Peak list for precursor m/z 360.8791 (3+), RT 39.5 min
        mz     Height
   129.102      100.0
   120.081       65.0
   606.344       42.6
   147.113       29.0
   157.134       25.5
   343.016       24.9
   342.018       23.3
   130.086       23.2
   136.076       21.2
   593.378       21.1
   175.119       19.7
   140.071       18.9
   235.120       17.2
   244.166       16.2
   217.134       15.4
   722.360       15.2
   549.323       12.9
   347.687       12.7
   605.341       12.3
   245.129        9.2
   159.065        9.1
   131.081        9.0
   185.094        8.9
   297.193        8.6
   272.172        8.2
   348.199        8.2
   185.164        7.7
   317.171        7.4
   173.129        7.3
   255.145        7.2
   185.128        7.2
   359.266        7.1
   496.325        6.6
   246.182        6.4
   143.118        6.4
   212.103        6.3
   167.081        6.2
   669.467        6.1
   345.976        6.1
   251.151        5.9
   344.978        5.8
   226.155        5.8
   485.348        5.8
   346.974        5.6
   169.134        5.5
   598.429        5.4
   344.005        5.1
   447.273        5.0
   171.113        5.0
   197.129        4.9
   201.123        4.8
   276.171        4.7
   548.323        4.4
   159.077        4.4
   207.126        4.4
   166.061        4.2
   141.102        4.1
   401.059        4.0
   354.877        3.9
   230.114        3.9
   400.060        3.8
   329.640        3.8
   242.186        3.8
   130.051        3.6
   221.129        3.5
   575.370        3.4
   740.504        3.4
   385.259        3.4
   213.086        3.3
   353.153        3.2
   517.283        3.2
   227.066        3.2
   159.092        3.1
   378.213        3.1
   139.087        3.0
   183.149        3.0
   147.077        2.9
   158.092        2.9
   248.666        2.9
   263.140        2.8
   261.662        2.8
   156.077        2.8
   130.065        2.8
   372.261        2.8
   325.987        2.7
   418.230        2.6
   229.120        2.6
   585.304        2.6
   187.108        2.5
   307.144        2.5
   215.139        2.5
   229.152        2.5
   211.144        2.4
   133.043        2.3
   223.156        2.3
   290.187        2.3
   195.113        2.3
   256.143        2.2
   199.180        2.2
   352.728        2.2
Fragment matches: 147.11 (y(1)); 246.18 (y(2)); 359.27 (y(3)); 496.33 (y(4)); 248.67 (y(4)²⁺); 593.38 (y(5)); 297.19 (y(5)²⁺); 290.19 (y(7)³⁺); 213.09 (b(2)); 585.30 (b(5)); 722.36 (b(6)); 418.23 (b(7)²⁺); 129.10 (y(1)-H2O); 130.09 (y(1)-NH3); 229.15 (y(2)-NH3); 352.73 (y(6)-NH3²⁺); 185.09 (a(2)); 354.88 (parent-H2O³⁺); 447.27 (internal PHLV); 120.08 (Imm-F)
Call: [Gln->pyro-Glu]-QTFKPHLVK (near certain, 99%)
Modifications: cyclisation to pyroglutamate on the N-terminus
Formula: C52H81N13O12
Calculated mass: 1079.6128 Da
Error: +2.5 ppm
Backbone bonds with an ion: 6 of 8

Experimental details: The sample was sourced from Sporothrix sp. Digestion of the proteins employed trypsin. Acquisition details: instrument Orbitrap Exploris 480, fragmentation HCD.